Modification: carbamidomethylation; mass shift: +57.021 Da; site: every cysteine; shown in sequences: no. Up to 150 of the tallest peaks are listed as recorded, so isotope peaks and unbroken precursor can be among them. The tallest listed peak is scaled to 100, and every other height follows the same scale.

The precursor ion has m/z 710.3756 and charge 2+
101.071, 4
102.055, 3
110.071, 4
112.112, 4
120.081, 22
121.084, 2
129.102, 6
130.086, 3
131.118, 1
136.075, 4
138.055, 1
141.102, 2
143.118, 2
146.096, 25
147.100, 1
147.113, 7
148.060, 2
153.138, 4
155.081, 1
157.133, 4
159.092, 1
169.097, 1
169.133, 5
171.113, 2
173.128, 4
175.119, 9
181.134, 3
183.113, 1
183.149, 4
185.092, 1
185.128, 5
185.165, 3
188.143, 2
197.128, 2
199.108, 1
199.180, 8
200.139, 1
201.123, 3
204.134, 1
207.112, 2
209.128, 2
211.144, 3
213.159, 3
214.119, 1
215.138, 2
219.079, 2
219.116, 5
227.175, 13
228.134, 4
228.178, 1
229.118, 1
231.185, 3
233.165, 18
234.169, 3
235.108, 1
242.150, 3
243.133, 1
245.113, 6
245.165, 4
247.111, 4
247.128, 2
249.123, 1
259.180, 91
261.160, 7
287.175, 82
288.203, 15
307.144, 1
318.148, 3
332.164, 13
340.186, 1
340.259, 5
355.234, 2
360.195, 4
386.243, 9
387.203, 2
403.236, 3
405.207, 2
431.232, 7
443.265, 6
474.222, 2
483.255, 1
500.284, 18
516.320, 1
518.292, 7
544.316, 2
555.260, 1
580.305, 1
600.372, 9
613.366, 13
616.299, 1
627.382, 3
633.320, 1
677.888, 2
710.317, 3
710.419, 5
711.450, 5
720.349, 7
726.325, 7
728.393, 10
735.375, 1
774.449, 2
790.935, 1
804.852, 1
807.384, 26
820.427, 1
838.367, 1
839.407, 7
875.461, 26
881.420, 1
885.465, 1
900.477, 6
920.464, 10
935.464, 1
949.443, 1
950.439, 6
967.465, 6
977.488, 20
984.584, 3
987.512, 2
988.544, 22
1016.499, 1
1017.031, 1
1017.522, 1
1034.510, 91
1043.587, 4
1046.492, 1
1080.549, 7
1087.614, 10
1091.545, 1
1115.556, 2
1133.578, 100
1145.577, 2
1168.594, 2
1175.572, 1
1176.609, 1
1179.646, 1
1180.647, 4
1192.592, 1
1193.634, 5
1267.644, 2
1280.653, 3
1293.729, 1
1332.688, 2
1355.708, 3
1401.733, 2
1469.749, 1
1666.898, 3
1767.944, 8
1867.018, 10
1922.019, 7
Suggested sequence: (+26)-IFVGGLSSDITER (fairly confident, 85%)
Calculated mass: 1418.7405 Da | Matched intensity: 54% | Bond coverage: 11 of 12 | Precursor neutral mass: 1418.737 Da
Peak annotations: y1 = 175.12, y3 = 405.21, y4 = 518.29, y5 = 633.32, y6 = 720.35, y7 = 807.38, y8 = 920.46, y9 = 977.49, y10 = 1034.51, y11 = 1133.58, y12 = 1280.65, b2 = 287.18, b3 = 386.24, b4 = 443.27, b5 = 500.28, b6 = 613.37, y3-H2O = 387.20, y5-NH3 = 616.30, y10-H2O = 1016.50, a1 = 112.11, a2 = 259.18, internal-GL-CO = 143.12, internal-GL = 171.11, internal-LS-CO = 173.13, internal-LS-H2O = 183.11, internal-IT-H2O = 197.13, internal-LS = 201.12, internal-VGG = 214.12, internal-IT = 215.14, internal-GGL = 228.13, internal-DI = 229.12, imm(E) = 102.06, imm(F) = 120.08, imm(F) 13C = 121.08

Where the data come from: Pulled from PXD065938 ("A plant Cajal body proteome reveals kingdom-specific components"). The origin of the sample is Nicotiana benthamiana. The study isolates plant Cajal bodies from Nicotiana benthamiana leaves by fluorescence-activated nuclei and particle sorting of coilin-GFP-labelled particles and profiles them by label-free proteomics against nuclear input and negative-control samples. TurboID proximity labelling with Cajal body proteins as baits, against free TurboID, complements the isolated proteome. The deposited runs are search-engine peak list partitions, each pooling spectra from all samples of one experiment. Recorded for this sample: material: leaf nuclear fractions and isolated Cajal bodies; extract: fluorescence-activated sorted nuclei and particles, crosslink reversed; method: label-free, Orbitrap Exploris 480, top20 HCD; pooled peak list. Digest: trypsin. Fragments with a clear isotope pattern were recalculated as singly charged ions.